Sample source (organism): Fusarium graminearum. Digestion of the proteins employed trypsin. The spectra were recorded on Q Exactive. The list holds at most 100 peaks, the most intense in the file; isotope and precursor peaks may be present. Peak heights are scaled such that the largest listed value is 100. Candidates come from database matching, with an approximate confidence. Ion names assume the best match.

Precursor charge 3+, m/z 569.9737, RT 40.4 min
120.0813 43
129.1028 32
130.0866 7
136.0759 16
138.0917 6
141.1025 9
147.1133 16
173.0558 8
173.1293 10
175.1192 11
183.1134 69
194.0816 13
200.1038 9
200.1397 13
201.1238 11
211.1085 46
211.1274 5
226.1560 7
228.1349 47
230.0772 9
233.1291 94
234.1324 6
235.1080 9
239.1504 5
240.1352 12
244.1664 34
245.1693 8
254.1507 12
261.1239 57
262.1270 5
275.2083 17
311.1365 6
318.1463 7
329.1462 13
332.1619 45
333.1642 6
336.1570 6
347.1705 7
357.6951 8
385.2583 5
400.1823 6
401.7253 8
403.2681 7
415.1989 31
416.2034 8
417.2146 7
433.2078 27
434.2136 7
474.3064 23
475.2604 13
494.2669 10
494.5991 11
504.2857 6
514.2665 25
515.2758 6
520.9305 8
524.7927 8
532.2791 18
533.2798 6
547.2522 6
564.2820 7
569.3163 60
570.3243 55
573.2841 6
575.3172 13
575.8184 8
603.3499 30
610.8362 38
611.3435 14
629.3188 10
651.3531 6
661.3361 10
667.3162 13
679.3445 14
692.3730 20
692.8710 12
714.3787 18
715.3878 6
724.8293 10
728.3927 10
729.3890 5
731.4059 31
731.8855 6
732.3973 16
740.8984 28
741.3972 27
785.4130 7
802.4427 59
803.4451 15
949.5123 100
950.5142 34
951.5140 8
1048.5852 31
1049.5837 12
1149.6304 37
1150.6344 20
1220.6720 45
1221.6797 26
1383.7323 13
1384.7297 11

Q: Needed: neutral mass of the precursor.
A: Multiplying (m/z − 1.00728) by 3 gives a neutral mass of 1706.899 Da.

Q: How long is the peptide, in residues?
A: The peptide is 15 residues long.

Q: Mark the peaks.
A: y8 at 949.5123; internal-PY-CO at 233.1291; internal-TV-H2O at 183.1134; y7 at 802.4427; internal-PY at 261.1239; b2 at 228.1349; b2-NH3 at 211.1085; y11 at 1220.6720; internal-PYA at 332.1619; imm. F at 120.0813; y11++ at 610.8362; y10 at 1149.6304; y8 13C at 950.5142; y1-H2O at 129.1028; y6 at 731.4059; y9 at 1048.5852; y5 at 603.3499; y13++ at 740.8984; y13++ 13C at 741.3972; internal-PYAT at 433.2078; y11 13C at 1221.6797; y4 at 474.3064; y12++ at 692.3730; y10 13C at 1150.6344; y14+++ at 532.2791; y6-NH3 at 714.3787; y2 at 275.2083; y1 at 147.1133; imm. Y at 136.0759; y7 13C at 803.4451; y11++ 13C at 611.3435; internal-PYATVF at 679.3445; y10++ at 575.3172; y8++ at 475.2604; y12 at 1383.7323; a2 at 200.1397; internal-AQE at 329.1462; y12++ 13C at 692.8710; y9 13C at 1049.5837; y12 13C at 1384.7297; internal-TV at 201.1238; y13+++ 13C at 494.5991; y13+++ at 494.2669; internal-TV-CO at 173.1293; internal-AQ at 200.1038; internal-YA at 235.1080; y9++ at 524.7927; y6-NH3++ at 357.6951; y10++ 13C at 575.8184; y7++ at 401.7253; y8 13C2 at 951.5140; y1-NH3 at 130.0866; internal-YAT-H2O at 318.1463; internal-FAQ at 347.1705; internal-PYAT 13C at 434.2136; y7-NH3 at 785.4130; y3 at 403.2681; internal-PY-CO 13C at 234.1324; internal-PYA 13C at 333.1642; internal-YAT at 336.1570; internal-AQEA at 400.1823; internal-AQE-H2O at 311.1365; y6-NH3 13C at 715.3878; y13-H2O++ at 731.8855; y3-H2O at 385.2583; internal-PY 13C at 262.1270

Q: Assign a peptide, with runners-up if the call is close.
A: LNPYATVFAQEAQKK (prob. 99%)